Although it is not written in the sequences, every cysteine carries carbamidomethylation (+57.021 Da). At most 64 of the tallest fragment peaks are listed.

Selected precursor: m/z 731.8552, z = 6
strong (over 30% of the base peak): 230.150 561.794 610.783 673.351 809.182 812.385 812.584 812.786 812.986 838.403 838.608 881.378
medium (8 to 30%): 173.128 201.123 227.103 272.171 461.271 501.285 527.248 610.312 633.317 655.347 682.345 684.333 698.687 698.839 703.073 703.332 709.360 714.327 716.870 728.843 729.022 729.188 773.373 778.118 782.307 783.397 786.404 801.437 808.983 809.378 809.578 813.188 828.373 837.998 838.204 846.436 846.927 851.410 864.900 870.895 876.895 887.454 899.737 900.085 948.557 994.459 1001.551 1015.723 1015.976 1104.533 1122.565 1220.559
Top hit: VTKPDLVHQEAVDKEESYESSGEHESLTMESLKPDEGKK, good, 90%
Mods: none
Calculated mass: 4385.0857 Da
Precursor mass error: +0.4 ppm
Bonds covered: 10 of 38
Taxon: Mus musculus
Stretches of unproven order: V1-T2, K3-D13, K14-E15, E16-Y18, E19-E23, E25-E30, S31-L32, P34-D35, E36-K39
Annotation: 461.271 is y4; 673.351 is y6; 801.437 is y7; 1001.551 is y9; 501.285 is y9++; 846.436 is y15++; 610.312 is y16+++; 773.373 is y21+++; 899.737 is y24+++; 201.123 is b2; 716.870 is b13++; 655.347 is y6-H2O; 173.128 is a2; 728.843 is prec-H2O^6; 729.022 is prec-NH3^6; 729.188 is prec-NH3^6 13C

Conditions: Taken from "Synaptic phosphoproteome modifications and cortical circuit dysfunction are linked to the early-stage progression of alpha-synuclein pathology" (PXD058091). Origin (species): Mus musculus. Recorded for this sample: strain: C57; material: sensorimotor cortex homogenate; treatment: alpha-synuclein preformed fibrils; time: 3 months post-injection; extract: phosphopeptide enrichment (PolyMAC). Proteins were subjected to digestion with trypsin. Instrument used: Orbitrap Fusion Lumos. Fragmentation used: HCD.